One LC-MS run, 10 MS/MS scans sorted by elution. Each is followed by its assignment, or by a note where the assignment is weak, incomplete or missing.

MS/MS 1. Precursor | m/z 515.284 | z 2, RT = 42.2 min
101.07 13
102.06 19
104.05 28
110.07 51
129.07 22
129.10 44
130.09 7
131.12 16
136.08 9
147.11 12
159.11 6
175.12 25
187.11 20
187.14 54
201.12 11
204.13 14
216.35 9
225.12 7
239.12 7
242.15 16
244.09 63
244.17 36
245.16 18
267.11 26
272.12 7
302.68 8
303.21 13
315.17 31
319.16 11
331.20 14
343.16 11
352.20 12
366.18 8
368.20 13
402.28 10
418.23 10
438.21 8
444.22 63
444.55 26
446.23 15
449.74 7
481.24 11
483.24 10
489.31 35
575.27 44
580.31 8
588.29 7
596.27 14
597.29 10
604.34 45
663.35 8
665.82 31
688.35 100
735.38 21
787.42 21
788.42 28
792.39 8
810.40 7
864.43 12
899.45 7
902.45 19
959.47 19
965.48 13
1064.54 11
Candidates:
1. LQEQIVDGK [90%]
Fragment assignments:
imm Q	101.07
imm E	102.06
y1-18	129.10
y1-17	130.09
y1	147.11
y2-17	187.11
y2	204.13
b2-17	225.12
b2	242.15
y3	319.16
y4	418.23
y8-18(2+)	449.74
b4-18	481.24
y7	788.42
y8-17	899.45
Another precursor seems to contribute: TIHEVTEMDSVKR (3+, m/z 515.60): y1 175.12, y2 303.21, b3 352.20, y3 402.28, y4 489.31, b5 580.31, y5 604.34, y6 735.38, b7 810.40, y7 864.43, y8 965.48, y9 1064.54

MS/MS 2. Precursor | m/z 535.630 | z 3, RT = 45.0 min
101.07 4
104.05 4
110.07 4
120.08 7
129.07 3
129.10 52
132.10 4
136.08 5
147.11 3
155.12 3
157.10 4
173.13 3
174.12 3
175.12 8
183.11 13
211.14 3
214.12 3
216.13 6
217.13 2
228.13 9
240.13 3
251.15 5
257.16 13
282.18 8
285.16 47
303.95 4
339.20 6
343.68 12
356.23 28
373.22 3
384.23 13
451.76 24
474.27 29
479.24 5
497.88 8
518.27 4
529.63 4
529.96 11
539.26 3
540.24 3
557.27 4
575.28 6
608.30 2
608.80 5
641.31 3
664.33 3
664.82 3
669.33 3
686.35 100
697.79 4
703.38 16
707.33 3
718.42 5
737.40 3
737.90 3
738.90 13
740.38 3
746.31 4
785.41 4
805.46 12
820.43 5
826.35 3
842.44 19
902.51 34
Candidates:
1. KANSSSKPSLRPGYI [90%]
Fragment assignments:
y1	132.10
imm Y	136.08
b2-17	183.11
internal SK	216.13
b7-17(2+)	343.68
y8(2+)	451.76
parent-18(3+)	529.63
parent-17(3+)	529.96
b6-18	557.27
b6	575.28
b7-17	686.35
b7	703.38
y6	718.42
b14(2+)	737.40
b14(2+) 13C	737.90
y14(2+)	738.90
y7	805.46
y8	902.51

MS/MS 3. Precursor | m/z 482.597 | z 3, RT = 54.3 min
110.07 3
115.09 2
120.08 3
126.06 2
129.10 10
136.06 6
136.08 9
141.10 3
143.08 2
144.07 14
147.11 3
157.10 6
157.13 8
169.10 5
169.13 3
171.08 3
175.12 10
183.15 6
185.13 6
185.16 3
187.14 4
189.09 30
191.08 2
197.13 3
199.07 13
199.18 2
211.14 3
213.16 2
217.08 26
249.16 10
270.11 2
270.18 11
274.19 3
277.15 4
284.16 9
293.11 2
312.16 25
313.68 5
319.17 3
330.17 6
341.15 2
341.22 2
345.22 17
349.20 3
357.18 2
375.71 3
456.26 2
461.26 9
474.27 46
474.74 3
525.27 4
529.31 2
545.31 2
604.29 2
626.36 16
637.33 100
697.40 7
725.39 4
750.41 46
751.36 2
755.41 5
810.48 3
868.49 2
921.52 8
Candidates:
1. LAGDPAPVVNDIHK [90%]
Fragment assignments:
imm H	110.07
y1-18	129.10
y1	147.11
a2	157.13
b2	185.13
b4	357.18
y8(2+)	461.26
b6	525.27
y10(2+)	545.31
y6	725.39
y8	921.52

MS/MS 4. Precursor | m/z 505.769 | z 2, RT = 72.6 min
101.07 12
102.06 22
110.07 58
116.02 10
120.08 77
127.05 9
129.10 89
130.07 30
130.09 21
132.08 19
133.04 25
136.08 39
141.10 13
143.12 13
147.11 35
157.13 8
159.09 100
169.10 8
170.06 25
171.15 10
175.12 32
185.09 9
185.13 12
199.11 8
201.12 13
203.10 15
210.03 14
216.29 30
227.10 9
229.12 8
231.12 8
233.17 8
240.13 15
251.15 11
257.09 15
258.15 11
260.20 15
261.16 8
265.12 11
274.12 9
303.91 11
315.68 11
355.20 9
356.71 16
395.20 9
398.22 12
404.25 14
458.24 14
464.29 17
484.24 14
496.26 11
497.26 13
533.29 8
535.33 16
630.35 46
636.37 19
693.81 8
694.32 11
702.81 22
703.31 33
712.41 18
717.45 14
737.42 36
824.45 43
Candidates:
1. WSTTAGFLK [99%]
Fragment assignments:
imm F	120.08
y1-18	129.10
y1-17	130.09
y1	147.11
imm W	159.09
y2	260.20
b2	274.12
y4	464.29
parent-17(2+)	497.26
y5	535.33
y6	636.37
y7	737.42
y8	824.45

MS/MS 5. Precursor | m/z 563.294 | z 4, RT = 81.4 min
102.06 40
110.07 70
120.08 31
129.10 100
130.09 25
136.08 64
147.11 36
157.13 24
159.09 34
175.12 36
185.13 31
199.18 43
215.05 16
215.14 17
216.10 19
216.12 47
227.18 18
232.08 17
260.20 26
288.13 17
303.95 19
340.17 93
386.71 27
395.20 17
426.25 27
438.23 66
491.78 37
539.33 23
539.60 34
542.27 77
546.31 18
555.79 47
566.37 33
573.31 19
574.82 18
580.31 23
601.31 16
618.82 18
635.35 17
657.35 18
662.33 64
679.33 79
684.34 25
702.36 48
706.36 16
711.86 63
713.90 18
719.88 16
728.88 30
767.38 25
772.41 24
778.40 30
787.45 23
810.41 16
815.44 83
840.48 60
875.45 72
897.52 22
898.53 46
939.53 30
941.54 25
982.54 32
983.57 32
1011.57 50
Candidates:
1. LKELESQVSC(+57.02)LEKETSELK [90%]
Fragment assignments:
imm E	102.06
y1-18	129.10
y1-17	130.09
y1	147.11
y2	260.20
y11(2+)	662.33
y6	706.36
y12(2+)	711.86
y13-17(2+)	767.38

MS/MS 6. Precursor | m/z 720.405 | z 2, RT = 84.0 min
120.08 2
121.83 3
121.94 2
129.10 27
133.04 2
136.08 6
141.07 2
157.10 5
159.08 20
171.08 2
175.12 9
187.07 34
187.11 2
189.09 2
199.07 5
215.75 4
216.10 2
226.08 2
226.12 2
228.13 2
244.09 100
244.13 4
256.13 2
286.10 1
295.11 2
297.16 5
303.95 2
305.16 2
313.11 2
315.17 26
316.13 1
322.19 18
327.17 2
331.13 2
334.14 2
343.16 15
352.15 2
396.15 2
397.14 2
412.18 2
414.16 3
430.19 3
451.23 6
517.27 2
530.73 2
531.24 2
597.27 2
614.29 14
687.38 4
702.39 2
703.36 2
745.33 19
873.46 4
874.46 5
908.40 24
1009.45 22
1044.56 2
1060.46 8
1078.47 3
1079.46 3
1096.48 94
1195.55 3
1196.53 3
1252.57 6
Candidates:
1. NEFTITHVLIPR [45%]
2. ASGVDRVPELQIR [5%]
Fragment assignments under the best match:
imm F	120.08
y1	175.12
a2	216.10
b2-18	226.08
b2	244.09
Another precursor seems to contribute: DAGVSTYMYEFR (2+, m/z 719.81): b2 187.07, y2 322.19, b4 343.16, y3 451.23, b6 531.24, y4 614.29, y5 745.33, y6 908.40, y7 1009.45, y8 1096.48, y9 1195.55, y10 1252.57

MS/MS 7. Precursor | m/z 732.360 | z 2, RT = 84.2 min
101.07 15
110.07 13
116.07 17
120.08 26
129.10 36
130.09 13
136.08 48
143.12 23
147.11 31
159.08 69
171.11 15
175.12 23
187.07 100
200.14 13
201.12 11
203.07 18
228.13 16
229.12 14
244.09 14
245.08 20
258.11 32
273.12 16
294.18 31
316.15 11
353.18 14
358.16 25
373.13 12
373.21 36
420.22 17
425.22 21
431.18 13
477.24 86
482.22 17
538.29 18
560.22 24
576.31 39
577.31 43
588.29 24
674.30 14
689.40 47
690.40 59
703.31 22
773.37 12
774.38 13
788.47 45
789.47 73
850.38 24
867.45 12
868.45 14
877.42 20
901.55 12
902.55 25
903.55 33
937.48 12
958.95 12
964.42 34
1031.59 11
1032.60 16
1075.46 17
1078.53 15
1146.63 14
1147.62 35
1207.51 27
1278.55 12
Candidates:
1. SANIDFQMALPEK [90%]
Fragment assignments:
imm Q	101.07
imm F	120.08
y1-18	129.10
y1-17	130.09
y1	147.11
b2	159.08
b3	273.12
y3	373.21
y9	1078.53
Another precursor seems to contribute: SDIDEIVLVGGSTR (2+, m/z 730.89): y1 175.12, b2 203.07, b3 316.15, y4 420.22, b4 431.18, y5 477.24, y6 576.31, y7 689.40, y8 788.47, y9 901.55

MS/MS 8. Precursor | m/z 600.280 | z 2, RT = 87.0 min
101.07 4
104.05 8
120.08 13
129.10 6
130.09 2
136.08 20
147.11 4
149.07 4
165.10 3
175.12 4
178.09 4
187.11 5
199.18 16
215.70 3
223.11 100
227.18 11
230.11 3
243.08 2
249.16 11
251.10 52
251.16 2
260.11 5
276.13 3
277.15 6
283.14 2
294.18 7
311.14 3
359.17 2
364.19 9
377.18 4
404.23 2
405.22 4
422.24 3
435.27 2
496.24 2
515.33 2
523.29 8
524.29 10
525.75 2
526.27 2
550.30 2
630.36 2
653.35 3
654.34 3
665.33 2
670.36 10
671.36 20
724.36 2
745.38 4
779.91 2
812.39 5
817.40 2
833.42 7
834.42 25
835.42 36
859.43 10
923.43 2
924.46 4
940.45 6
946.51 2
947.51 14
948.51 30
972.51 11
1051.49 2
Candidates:
1. MQQFDDLFR [90%]
Fragment assignments:
imm Q	101.07
imm M	104.05
imm F	120.08
y1	175.12
b2-17	243.08
b2	260.11
y3	435.27
y8-18(2+)	525.75
y4	550.30
y5	665.33
y6	812.39
y7-17	923.43
y7	940.45
y8-17	1051.49
Another precursor seems to contribute: SYLYFTQFK (2+, m/z 598.80): y1 147.11, b2 251.10, y2 294.18, b3 364.19, y3 422.24, y4 523.29, y5 670.36, y6 833.42, y7 946.51

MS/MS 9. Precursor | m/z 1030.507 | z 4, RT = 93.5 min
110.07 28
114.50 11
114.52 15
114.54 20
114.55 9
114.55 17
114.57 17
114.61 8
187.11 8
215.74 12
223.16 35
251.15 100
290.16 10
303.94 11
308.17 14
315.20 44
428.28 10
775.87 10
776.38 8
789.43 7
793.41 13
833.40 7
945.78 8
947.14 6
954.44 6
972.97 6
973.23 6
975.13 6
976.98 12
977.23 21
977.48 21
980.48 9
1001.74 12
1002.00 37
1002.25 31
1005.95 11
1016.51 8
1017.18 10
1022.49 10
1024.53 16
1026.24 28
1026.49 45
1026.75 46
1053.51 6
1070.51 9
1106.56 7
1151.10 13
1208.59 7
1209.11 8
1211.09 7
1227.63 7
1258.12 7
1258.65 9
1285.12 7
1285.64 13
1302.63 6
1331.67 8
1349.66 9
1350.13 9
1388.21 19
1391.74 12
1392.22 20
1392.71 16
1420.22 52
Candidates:
1. DVPGDRTTIDLTHEDNQYSIGNLRPDTEYEVSLISR [60%]
Fragment assignments:
imm H	110.07
a2	187.11
b14(2+)	775.87
b15(2+)	833.40
y24(3+)	945.78
b17(2+)	954.44
b26(3+)	975.13
y34(4+)	976.98
y34(4+) 13C	977.23
y34(4+) 13C2	977.48
y35(4+)	1001.74
y35(4+) 13C	1002.00
y35(4+) 13C2	1002.25
y18-17(2+)	1016.51
y26(3+)	1017.18
parent-17(4+)	1026.24
parent-17(4+) 13C	1026.49
parent-17(4+) 13C2	1026.75
b10	1070.51
y19(2+)	1106.56
y21(2+)	1227.63
y22(2+)	1285.12
y23(2+)	1349.66
Another precursor seems to contribute: HLGPGLVDAAQARPSDNC(+57.02)VFSVELQLPAK (3+, m/z 1030.53): b2 251.15, b3 308.17, y3 315.20, y4 428.28, b8 789.43

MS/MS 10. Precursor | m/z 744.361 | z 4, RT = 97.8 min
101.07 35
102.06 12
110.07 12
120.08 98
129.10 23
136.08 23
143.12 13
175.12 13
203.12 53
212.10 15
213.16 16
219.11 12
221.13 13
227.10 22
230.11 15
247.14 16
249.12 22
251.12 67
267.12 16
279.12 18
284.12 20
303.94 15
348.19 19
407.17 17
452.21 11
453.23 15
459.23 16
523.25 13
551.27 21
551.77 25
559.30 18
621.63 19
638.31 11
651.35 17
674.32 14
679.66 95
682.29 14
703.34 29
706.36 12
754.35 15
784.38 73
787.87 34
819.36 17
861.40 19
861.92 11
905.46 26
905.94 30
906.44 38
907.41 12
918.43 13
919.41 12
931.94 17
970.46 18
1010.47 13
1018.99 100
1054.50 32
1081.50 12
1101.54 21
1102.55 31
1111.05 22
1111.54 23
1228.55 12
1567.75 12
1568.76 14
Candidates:
1. FMQTFVLAPEGSVPNKFYVHNDMFR [90%]
Fragment assignments:
imm Q	101.07
imm E	102.06
imm H	110.07
imm F	120.08
imm Y	136.08
y1	175.12
internal PN	212.10
internal VL	213.16
internal TF-28	221.13
internal PE	227.10
internal QT	230.11
internal FV	247.14
internal TF	249.12
a2	251.12
b2	279.12
internal PEG	284.12
internal TFV	348.19
b3	407.17
y3	453.23
y12(3+)	523.25
y17(3+)	679.66
y5	682.29
y18(3+)	703.34
b6	754.35
y12(2+)	784.38
y6	819.36
y15(2+)	905.94
y15(2+) 13C	906.44
y7	918.43
y16(2+)	970.46
y17-17(2+)	1010.47
y17(2+)	1018.99
y18(2+)	1054.50
y8	1081.50
y19-17(2+)	1102.55
y19(2+)	1111.05
y9	1228.55
y12	1567.75

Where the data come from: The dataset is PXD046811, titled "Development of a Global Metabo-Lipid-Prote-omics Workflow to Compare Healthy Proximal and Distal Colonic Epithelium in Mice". Origin (species): Mus musculus. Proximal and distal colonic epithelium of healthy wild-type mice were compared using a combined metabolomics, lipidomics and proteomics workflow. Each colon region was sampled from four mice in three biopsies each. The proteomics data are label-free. Experimental condition: genotype: wild type; health: healthy. Protease for the digest: trypsin. Instrument = Q Exactive HF-X; fragmentation = HCD.